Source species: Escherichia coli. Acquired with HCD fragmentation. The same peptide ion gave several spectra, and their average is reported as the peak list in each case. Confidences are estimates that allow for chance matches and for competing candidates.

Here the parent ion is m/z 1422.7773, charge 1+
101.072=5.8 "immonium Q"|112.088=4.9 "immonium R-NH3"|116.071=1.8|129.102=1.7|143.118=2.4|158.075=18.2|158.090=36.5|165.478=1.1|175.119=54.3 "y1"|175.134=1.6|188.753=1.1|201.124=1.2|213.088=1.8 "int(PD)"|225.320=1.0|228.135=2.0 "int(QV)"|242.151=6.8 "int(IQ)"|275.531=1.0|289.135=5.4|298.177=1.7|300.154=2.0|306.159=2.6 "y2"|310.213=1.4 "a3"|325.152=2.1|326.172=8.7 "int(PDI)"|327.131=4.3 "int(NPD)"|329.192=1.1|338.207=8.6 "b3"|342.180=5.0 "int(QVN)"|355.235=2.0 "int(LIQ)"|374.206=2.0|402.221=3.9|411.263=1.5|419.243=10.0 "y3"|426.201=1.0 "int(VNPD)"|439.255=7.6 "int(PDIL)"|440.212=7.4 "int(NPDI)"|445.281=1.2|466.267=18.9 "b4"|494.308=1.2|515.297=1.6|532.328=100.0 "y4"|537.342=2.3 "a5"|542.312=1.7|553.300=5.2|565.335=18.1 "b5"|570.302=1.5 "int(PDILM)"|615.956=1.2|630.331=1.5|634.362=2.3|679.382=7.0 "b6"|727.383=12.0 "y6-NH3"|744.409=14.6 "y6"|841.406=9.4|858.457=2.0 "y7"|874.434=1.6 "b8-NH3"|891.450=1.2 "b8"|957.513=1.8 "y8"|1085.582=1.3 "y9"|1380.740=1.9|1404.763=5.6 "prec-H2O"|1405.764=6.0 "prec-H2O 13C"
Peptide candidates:
#1 Q(pyro)LIQVNPDILMR	0.99
Mods: cyclisation to pyroglutamate on Q1; Formula: C63H107N17O18S; Matched intensity: 74%; Protein match: DNA-binding transcriptional dual regulator CRP (crp, P0ACJ8); Location: 105-116; Organism: Escherichia coli; Residues whose order the peaks leave open: Q1-I3, P7-D8